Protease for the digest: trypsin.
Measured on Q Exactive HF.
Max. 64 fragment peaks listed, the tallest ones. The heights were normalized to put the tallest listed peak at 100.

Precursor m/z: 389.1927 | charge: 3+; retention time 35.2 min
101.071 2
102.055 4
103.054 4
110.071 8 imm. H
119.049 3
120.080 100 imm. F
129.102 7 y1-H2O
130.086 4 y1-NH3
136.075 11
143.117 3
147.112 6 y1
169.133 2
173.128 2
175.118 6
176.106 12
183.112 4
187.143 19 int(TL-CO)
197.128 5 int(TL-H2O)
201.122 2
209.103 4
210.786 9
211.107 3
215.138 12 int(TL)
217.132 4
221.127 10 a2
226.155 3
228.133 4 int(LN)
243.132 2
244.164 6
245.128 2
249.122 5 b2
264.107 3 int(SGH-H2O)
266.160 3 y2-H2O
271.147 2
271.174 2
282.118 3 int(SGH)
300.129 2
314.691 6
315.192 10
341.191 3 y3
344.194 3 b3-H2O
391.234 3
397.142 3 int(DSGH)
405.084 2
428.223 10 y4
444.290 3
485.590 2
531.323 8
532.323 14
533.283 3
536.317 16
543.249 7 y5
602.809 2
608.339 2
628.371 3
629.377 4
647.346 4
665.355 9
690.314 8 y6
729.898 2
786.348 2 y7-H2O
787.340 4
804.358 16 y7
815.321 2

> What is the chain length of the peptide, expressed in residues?
The peptide is 10 residues long.

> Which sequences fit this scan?
FTLNFDSGHK
Reliability: 0.99

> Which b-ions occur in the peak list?
b2.

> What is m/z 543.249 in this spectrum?
The signal at m/z 543.249 is annotated y5: the last 5 residues (DSGHK), charge 1+.